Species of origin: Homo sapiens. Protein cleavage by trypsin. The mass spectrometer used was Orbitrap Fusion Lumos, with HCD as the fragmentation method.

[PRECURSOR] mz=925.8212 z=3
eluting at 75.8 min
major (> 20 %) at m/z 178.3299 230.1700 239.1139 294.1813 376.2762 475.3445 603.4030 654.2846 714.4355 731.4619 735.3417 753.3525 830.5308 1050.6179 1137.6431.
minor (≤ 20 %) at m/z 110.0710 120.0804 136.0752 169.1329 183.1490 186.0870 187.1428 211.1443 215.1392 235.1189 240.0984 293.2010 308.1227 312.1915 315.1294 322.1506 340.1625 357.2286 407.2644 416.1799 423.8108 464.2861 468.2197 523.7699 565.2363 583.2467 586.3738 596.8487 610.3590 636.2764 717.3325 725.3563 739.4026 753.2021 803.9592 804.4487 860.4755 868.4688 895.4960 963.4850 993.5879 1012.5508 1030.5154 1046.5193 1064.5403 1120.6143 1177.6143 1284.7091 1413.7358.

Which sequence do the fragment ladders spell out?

Precursor record: m/z 925.8212 | charge 3+ | neutral mass 2774.442 Da.

The y ions, taken from the C-terminus, build up from water plus a proton (19.018):
y1 376.2762: +357.2584 = K(+229.16)
y2 475.3445: +99.0683 = V
y3 603.4030: +128.0585 = Q
y4 731.4619: +128.0589 = Q
y5 830.5308: +99.0689 = V
y6 993.5879: +163.0571 = Y
y7 1050.6179: +57.0300 = G
y8 1137.6431: +87.0252 = S
y9 1284.7091: +147.0660 = F
Between the last y ion and the whole peptide (MH+): 1490.74 = an unread stretch

Here is the b series, read from the N-terminus and starting from a proton (1.007):
b2 239.1139: +238.1066 = a gap (could be H + T, in either order)
b3 340.1625: +101.0486 = T
b4 468.2197: +128.0572 = Q
b5 583.2467: +115.0270 = D
b6 654.2846: +71.0379 = A
b7 753.3525: +99.0679 = V
b9 963.4850: +210.1325 = a gap (could be L/I + P, in either order)
b10 1064.5403: +101.0553 = T
b11 1177.6143: +113.0740 = L/I

Joining the ladders at b 1177.6143 and y 1284.7091: 314.13 = a gap (could be Q + W, in either order)

The steps fix {238.1066}TQDAV{210.1325}TL{314.13}FSGYVQQVK[TMT6plex], where a mass stands for residues that they leave open. Any L could be I.

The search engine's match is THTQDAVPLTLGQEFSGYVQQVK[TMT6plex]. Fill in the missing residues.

TH accounts for the 238.1066 gap (calc. 238.107).
PL accounts for the 210.1325 gap (calc. 210.137).
GQE accounts for the 314.13 gap (calc. 314.123).
Its calculated mass is 2774.444 Da, and the precursor gives 2774.442.

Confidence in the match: 99%
Peaks accounted for: 376.2762 is y1; 475.3445 is y2; 603.4030 is y3; 731.4619 is y4; 830.5308 is y5; 993.5879 is y6; 1050.6179 is y7; 1137.6431 is y8; 1284.7091 is y9; 239.1139 is b2; 340.1625 is b3; 468.2197 is b4; 583.2467 is b5; 654.2846 is b6; 753.3525 is b7; 963.4850 is b9; 1064.5403 is b10; 1177.6143 is b11; 586.3738 is y3-NH3; 714.4355 is y4-NH3; 1120.6143 is y8-NH3; 322.1506 is b3-H2O; 565.2363 is b5-H2O; 636.2764 is b6-H2O; 735.3417 is b7-H2O; 1046.5193 is b10-H2O; 523.7699 is b10-H2O²⁺; 725.3563 is a7; 183.1490 is internal PL-CO; 186.0870 is internal GQ; 187.1428 is internal LT-CO; 211.1443 is internal PL; 215.1392 is internal LT; 294.1813 is internal PLT-H2O; 308.1227 is internal SGY; 312.1915 is internal PLT; 315.1294 is internal QDA; 416.1799 is internal TQDA; 610.3590 is internal PLTLGQ; 110.0710 is immonium H; 120.0804 is immonium F; 136.0752 is immonium Y; 230.1700 is intact tag